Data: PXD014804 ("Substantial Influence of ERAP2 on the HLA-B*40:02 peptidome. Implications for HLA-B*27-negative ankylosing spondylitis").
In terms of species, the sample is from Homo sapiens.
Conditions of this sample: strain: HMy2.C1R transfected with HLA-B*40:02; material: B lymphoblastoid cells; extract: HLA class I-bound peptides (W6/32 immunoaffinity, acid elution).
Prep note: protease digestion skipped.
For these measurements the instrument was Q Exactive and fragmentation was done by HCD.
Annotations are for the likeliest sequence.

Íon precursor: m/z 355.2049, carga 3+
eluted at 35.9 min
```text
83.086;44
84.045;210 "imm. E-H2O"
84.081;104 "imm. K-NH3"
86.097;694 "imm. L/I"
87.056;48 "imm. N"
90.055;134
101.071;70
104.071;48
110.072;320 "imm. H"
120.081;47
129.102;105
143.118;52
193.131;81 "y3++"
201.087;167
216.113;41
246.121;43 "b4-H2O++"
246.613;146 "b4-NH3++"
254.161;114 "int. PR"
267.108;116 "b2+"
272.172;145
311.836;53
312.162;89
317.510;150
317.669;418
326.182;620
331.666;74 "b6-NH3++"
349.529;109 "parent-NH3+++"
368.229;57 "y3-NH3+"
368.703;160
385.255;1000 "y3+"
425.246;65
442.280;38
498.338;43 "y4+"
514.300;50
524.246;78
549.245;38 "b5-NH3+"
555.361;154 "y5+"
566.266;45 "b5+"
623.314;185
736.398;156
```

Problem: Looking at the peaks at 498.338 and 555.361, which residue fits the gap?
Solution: Gap: 57.023 | Match: glycine (G) | Residue mass: 57.021

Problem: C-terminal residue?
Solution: L/I, that is, leucine or isoleucine.

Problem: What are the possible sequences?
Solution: HEKNGLPRL [near certain, 99%]

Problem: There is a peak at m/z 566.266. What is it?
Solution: m/z 566.266 corresponds to b5+, i.e. the first 5 residues (HEKNG), charge 1+.